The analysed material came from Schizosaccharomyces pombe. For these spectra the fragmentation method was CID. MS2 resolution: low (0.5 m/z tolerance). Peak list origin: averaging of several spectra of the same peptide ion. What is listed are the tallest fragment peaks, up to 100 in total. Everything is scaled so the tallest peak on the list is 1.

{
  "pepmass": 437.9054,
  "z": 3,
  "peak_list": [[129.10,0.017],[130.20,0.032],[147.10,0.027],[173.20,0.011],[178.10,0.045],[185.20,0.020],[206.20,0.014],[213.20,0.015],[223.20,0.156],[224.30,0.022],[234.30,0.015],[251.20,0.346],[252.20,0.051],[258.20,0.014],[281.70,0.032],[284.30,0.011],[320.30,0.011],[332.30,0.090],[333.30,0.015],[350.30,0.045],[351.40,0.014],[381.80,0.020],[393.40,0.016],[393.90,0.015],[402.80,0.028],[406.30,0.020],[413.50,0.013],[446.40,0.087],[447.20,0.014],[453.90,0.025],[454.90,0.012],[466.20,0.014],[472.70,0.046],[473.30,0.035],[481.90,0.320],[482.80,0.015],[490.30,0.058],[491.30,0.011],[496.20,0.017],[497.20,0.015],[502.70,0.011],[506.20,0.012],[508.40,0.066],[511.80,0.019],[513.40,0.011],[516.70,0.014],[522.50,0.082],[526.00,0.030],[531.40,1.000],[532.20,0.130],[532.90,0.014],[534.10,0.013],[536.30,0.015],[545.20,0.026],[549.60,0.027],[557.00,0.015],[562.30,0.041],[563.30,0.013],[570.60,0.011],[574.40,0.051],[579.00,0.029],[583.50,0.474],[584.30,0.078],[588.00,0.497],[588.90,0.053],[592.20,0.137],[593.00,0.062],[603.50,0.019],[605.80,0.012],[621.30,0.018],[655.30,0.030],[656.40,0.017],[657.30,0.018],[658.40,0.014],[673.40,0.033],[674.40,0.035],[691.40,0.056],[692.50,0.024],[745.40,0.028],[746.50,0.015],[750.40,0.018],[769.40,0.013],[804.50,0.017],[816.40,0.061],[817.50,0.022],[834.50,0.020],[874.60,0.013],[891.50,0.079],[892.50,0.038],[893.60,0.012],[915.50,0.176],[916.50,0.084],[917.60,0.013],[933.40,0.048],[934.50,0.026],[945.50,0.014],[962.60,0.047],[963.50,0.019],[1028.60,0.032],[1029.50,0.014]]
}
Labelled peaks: [(147.10, "y1 +K"), (562.30, "y5"), (281.70, "y5++"), (691.40, "y6 +E"), (402.80, "y7++ +L"), (891.50, "y8 +S"), (446.40, "y8++"), (962.60, "y9 +A"), (481.90, "y9++"), (531.40, "y10++ +V"), (588.00, "y11++ +L"), (251.20, "b2 +HL"), (350.30, "b3 +V"), (508.40, "b5 +AS"), (453.90, "b8++ +LER"), (526.00, "b10++ +SG"), (583.50, "b11++ +D"), (130.20, "y1-NH3"), (673.40, "y6-H2O"), (674.40, "y6-NH3"), (522.50, "y10-H2O++"), (332.30, "b3-H2O"), (490.30, "b5-H2O"), (223.20, "a2"), (351.40, "b3 M+1"), (491.30, "b5-H2O M+1"), (563.30, "y5 M+1"), (692.50, "y6 M+1"), (892.50, "y8 M+1"), (963.50, "y9 M+1")]
Plausible peptides:
#1 HLVASLERSGDK (prob. 0.99)
Theoretical neutral mass: 1310.6943 Da
Taxon: Schizosaccharomyces pombe
Order not shown by the fragments: S9-G10